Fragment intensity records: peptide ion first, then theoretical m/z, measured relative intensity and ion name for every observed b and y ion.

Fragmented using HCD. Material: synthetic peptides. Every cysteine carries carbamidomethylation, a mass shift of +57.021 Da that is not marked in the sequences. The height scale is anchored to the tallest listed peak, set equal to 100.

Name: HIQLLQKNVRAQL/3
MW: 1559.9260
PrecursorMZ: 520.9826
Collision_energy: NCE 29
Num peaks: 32
132.102 12 y1
246.650 2 b4^2+
251.150 42 b2
260.160 3 y2
303.192 8 b5^2+
331.198 1 y3
350.709 2 y6^2+
367.221 1 b6^2+
379.209 23 b3
414.756 24 y7^2+
431.269 3 b7^2+
478.785 6 y8^2+
487.299 18 y4
488.290 13 b8^2+
492.293 83 b4
535.327 5 y9^2+
537.825 3 b9^2+
586.367 31 y5
591.870 8 y10^2+
605.377 56 b5
615.875 5 b10^2+
651.394 5 b11^2+
655.899 52 y11^2+
700.410 100 y6
712.441 50 y12^2+
715.423 21 b12^2+
733.436 32 b6
828.505 47 y7
861.531 3 b7
956.564 19 y8
1069.648 4 y9
1182.732 2 y10

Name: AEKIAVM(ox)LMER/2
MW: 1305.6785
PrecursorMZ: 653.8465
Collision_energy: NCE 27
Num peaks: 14
175.119 12 y1
201.087 5 b2
304.162 2 y2
329.182 20 b3
348.164 2 y5^2+
442.266 48 b4
513.303 19 b5
553.807 55 y9^2+
612.372 9 b6
695.321 30 y5
794.390 37 y6
865.427 100 y7
978.511 53 y8
1106.606 7 y9

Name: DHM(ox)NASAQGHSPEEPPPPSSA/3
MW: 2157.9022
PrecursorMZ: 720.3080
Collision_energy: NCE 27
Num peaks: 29
177.087 9 y2
253.093 7 b2
361.172 18 y4
372.142 1 b7^2+
400.129 2 b3
436.172 1 b8^2+
458.225 29 y5
514.171 1 b4
533.212 2 b10^2+
555.277 11 y6
576.728 6 b11^2+
585.209 3 b5
625.254 1 b12^2+
652.330 23 y7
672.241 1 b6
689.776 13 b13^2+
743.278 1 b7
754.297 100 b14^2+
802.823 41 b15^2+
851.350 22 b16^2+
871.336 2 b8
899.876 8 b17^2+
928.358 1 b9
948.402 1 b18^2+
991.919 2 b19^2+
1065.417 2 b10
1152.449 4 b11
1507.587 4 b14
1604.639 1 b15

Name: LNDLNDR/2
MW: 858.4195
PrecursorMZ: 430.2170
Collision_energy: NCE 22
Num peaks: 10
175.119 12 y1
228.134 36 b2
290.146 4 y2
343.161 16 b3
373.675 6 y6^2+
404.189 44 y3
456.245 1 b4
517.273 23 y4
632.300 100 y5
746.343 52 y6

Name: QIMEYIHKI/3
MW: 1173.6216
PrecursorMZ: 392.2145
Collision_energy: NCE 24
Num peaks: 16
132.102 22 y1
199.132 4 y3^2+
242.150 4 b2
255.674 5 y4^2+
260.197 19 y2
337.205 17 y5^2+
397.256 51 y3
401.727 22 y6^2+
467.247 100 y7^2+
502.233 3 b4
510.340 19 y4
522.271 29 b8^2+
523.789 7 y8^2+
673.403 32 y5
802.446 20 y6
933.486 3 y7

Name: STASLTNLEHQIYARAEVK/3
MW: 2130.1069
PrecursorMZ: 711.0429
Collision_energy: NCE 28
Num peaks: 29
147.113 4 y1
189.087 28 b2
246.181 14 y2
260.124 4 b3
347.156 9 b4
418.735 1 y7^2+
460.240 2 b5
539.306 1 y9^2+
561.288 2 b6
591.791 1 b11^2+
602.362 1 y5
607.836 7 y10^2+
672.357 8 y11^2+
673.399 3 y6
728.899 8 y12^2+
785.920 26 y13^2+
788.415 2 b8
836.444 91 y14^2+
836.462 91 y7
892.986 38 y15^2+
936.502 81 y16^2+
943.474 14 b17^2+
949.547 3 y8
972.021 100 y17^2+
993.008 3 b18^2+
1022.545 2 y18^2+
1077.605 2 y9
1214.664 3 y10
1343.707 1 y11